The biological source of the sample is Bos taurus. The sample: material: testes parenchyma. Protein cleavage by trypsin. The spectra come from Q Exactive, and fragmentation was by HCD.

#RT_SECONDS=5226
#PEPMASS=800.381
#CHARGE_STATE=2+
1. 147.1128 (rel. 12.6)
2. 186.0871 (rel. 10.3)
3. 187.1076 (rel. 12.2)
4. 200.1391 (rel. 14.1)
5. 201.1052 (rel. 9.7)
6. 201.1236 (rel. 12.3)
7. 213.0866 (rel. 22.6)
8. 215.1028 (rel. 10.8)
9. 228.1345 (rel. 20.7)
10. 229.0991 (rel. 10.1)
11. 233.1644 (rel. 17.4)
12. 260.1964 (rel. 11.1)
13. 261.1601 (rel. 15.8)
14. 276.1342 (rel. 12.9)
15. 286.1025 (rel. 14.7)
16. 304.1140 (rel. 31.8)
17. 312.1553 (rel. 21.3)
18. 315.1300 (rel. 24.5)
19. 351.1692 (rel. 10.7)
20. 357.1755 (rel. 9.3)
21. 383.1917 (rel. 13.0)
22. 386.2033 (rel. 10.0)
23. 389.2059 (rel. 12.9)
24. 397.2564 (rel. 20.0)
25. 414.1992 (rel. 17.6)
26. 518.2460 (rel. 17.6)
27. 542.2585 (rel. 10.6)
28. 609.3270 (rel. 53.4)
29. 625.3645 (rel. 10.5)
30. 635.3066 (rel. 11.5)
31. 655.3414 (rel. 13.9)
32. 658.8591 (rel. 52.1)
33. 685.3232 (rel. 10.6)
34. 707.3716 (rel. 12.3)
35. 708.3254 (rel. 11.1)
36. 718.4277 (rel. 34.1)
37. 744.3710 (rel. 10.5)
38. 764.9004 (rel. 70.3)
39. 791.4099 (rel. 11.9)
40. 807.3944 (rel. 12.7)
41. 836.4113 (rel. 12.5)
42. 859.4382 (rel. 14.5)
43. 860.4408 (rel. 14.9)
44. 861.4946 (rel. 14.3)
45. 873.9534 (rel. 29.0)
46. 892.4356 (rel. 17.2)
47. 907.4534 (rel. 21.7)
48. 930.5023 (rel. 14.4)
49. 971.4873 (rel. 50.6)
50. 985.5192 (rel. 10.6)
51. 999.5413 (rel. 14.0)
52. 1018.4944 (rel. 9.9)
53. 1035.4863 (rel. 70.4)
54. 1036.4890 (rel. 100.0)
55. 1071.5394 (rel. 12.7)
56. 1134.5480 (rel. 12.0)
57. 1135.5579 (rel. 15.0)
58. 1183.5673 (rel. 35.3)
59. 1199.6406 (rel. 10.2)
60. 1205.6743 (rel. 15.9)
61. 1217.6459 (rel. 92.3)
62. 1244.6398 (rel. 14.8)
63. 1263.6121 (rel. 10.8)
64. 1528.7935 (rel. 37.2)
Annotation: y1 (147.11), y2 (260.20), y6 (707.37), y7 (836.41), y8 (907.45), y9 (1036.49), y10 (1183.57), b3 (304.11), y9-H2O (1018.49), b3-H2O (286.10)
Proposed peptide: TSDIFEAEFANDLK
Est. probability: 0.99
Alternatives: none found
Mods: none | Formula: C71H106N16O26 | Calculated monoisotopic mass: 1598.7464 Da | Bonds covered: 8 of 13 | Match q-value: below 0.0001 | Source protein: Unconventional prefoldin RPB5 interactor (URI1, Q3B7M7) | Location: 179-192 | Species: Bos taurus